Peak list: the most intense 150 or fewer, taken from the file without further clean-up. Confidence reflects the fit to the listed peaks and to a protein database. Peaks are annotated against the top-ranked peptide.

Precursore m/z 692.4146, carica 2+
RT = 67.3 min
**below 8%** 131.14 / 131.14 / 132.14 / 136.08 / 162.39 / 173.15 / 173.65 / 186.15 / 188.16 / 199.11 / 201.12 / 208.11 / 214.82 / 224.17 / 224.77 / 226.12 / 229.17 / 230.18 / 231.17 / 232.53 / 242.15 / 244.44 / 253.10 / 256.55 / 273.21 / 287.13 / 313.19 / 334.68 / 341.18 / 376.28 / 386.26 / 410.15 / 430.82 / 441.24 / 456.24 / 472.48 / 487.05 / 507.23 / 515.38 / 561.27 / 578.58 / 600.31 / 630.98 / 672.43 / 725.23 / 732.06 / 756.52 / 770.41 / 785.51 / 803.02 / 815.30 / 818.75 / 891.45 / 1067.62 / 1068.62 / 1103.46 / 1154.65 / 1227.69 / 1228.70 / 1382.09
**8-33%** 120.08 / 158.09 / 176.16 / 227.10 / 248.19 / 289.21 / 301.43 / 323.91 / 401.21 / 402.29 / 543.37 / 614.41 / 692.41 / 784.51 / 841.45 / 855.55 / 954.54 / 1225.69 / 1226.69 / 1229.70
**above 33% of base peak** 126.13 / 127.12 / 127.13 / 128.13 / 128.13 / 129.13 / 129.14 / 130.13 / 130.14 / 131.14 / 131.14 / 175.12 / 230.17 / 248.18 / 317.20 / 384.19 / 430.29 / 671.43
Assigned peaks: tag ion 230.17, reporter ion 126.13, reporter ion 128.13, reporter ion 130.13, reporter ion 130.14, reporter ion 131.14, reporter ion 129.13, reporter ion 127.13, reporter ion 128.13, reporter ion 129.14, reporter ion 131.14, reporter ion 127.12, y1 175.12, y3-NH3 384.19, b2 430.29, b5 671.43, b1 317.20, b3 543.37, b6 784.51, internal PE 227.10, y9 954.54, b7 855.55, prec++ 692.41, b4 614.41, y1-NH3 158.09, y8 841.45, a1 289.21, y3 401.21, a2 402.29, y7 770.41, internal LAG 242.15, y5 600.31, internal LAQ 313.19, internal PE-CO 199.11, b5 M+1 672.43, a6 756.52, y10 1067.62, internal QP 226.12, a3 515.38, reporter ion 131.14, b6 M+1 785.51, y2-NH3 287.13, y10 M+1 1068.62, reporter ion 131.14, tag ion M+1 231.17
Possible peptides:
* (tmt)-SLLAGLAQPER (99%)
Mods: a TMT 6/10/11-plex tag on the N-terminus; Molecular formula: C58[13C]4H107N16[15N]O18; Error: +4.5 ppm; Intensity explained: 78%; Bond coverage: 9 of 10; Neutral mass: 1382.815 Da; Order taken from the database: P9-E10

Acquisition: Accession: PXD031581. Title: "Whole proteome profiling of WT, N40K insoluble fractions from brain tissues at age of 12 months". Origin (species): Mus musculus. Conditions of this sample: run type: fraction series; material: hippocampus; time: 12 months of age; extract: RIPA-insoluble fraction (8 M urea, 2% SDS); tmt mix: wild type and N40K transgenic; fraction: 29. Digestion protease: trypsin. MS instrument: Q Exactive HF | fragmentation: HCD.